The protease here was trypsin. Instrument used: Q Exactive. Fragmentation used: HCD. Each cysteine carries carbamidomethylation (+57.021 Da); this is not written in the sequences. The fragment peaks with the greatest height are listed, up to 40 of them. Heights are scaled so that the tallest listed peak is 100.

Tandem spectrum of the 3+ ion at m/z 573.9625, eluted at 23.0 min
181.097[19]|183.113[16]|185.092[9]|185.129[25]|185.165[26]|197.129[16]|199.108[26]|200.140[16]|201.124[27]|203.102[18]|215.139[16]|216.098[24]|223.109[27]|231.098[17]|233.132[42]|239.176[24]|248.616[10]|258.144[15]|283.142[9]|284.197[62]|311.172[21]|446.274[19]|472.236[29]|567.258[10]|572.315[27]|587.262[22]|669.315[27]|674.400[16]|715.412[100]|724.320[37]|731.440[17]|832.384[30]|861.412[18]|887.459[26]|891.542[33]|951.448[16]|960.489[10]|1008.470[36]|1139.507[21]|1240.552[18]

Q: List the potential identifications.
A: {"VALVPTMGNLHDGHMK": 0.99}

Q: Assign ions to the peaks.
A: 284.197 is b3, 724.320 is y6, 1008.470 is y9, 472.236 is y4, 669.315 is y12²⁺, 587.262 is y5, 1139.507 is y10, 1240.552 is y11, 951.448 is y8

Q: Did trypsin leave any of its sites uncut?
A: No missed cleavages.